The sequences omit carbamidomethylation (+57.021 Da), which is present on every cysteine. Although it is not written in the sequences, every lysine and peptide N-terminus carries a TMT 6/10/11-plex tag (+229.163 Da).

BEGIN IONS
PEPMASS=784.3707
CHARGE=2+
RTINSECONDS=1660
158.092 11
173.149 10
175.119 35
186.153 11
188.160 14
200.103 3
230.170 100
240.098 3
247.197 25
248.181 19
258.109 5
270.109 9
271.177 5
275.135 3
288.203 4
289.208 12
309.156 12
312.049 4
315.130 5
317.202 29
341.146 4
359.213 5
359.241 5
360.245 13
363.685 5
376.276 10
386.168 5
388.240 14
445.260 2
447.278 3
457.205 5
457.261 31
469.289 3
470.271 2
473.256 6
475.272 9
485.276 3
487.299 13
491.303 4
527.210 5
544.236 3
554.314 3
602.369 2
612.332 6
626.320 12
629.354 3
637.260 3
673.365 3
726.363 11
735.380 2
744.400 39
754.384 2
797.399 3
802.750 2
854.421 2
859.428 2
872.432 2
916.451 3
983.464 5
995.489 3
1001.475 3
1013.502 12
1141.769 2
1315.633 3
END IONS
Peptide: SAS[Phospho]PGDAGEQAIR 99%
Elemental formula: C58[13C]4H104N18[15N]O26P | Calculated monoisotopic mass: 1566.7242 Da | Precursor mass error: +1.7 ppm | Matched intensity: 67% | Backbone bonds with an ion: 11 of 12 | Species: Homo sapiens | Observed mass: 1566.727 Da | Order not shown by the fragments: G8-E9
Peak assignments:
y(1)-17 158.092
y(1) 175.119
internal QA 200.103
whole tag 230.170
internal EQ-18 240.098
internal EQ 258.109
internal PGD 270.109
y(2)-17 271.177
y(2) 288.203
a(1) 289.208
internal GEQ 315.130
b(1) 317.202
internal PGDA 341.146
y(3) 359.241
a(2) 360.245
internal AGEQ 386.168
b(2) 388.240
b(3)-98 457.261
y(4)-18 469.289
y(4)-17 470.271
y(4) 487.299
internal PGDAGE 527.210
b(4)-98 554.314
y(6) 673.365
b(6)-98 726.363
parent-98^2+ 735.380
y(7) 744.400
b(7)-98 797.399
b(8)-98 854.421
y(8) 859.428
y(9) 916.451
b(9)-98 983.464
y(10)-18 995.489
y(10) 1013.502

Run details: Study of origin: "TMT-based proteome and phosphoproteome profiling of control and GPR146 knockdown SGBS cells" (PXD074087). Sample: Homo sapiens. Conditions of this sample: strain: SGBS; material: preadipocyte cells; extract: TiO2-enriched phosphopeptides; multiplexed conditions: control and GPR146 knockdown, 3 replicates each. Proteolytic enzyme: trypsin. Peptides were fragmented with HCD and the spectra were recorded on Orbitrap Fusion Lumos.